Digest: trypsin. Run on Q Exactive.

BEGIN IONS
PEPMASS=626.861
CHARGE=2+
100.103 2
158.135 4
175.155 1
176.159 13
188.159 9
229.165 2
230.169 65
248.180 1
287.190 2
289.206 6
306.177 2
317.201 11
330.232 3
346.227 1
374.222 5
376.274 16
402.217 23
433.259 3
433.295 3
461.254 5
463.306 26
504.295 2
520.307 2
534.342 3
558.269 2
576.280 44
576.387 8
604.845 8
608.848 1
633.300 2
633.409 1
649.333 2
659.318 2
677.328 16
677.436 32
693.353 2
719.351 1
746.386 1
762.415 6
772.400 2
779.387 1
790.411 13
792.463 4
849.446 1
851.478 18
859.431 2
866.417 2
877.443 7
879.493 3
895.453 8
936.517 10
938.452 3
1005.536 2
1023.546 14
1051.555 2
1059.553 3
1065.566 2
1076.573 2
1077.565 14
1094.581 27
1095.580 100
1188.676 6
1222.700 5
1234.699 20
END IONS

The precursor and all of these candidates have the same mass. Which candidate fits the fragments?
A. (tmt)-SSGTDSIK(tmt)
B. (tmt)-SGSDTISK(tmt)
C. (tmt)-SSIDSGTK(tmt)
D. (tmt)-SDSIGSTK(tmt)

Option B.

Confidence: 99%
Identified fragments: 230.169 = cleaved tag | 576.280 = b_4 | 677.436 = y_4 | 463.306 = y_2 | 677.328 = b_5 | 376.274 = y_1 | 790.411 = b_6 | 317.201 = b_1 | 936.517 = y_7 | 576.387 = y_3 | 877.443 = b_7 | 289.206 = a_1 | 762.415 = a_6 | 374.222 = b_2 | 461.254 = b_3 | 792.463 = y_5 | 879.493 = y_6 | 433.259 = a_3 | 772.400 = b_6-H2O | 859.431 = b_7-H2O | 659.318 = b_5-H2O | 558.269 = b_4-H2O | 649.333 = a_5 | 849.446 = a_7 | 346.227 = a_2